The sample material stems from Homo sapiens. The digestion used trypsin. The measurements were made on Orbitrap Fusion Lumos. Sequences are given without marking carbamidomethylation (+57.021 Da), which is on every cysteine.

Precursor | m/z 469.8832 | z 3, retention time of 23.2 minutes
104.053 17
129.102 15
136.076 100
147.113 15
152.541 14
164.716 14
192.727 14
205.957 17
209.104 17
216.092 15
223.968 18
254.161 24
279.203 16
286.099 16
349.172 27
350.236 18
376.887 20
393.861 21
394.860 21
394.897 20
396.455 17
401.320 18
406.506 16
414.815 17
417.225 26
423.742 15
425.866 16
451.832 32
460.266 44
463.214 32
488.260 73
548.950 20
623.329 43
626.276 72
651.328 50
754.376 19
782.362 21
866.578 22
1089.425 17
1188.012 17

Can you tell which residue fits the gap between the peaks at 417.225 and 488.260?
Difference 71.035, in line with alanine (A) (residue mass 71.037).

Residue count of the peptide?
The peptide has 11 residues.

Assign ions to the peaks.
147.113: y1 +K, 349.172: y3 +SD, 463.214: y4 +N, 626.276: y5 +Y, 254.161: b2 +RP, 417.225: b3 +Y, 488.260: b4 +A, 651.328: b5 +Y, 782.362: b6 +M, 129.102: y1-18, 460.266: a4, 623.329: a5, 104.053: imm(M), 136.076: imm(Y)

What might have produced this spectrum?
RPYAYMYNSDK
P(correct): 99%
Close rivals: nothing close

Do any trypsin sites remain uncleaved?
Missed sites: 0.

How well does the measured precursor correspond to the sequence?
That is an error of -0.8 ppm, since the calculated m/z is 469.8836.

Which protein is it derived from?
Kinesin-like protein KIF1A (KIF1A, Q12756), residues 1601 to 1611.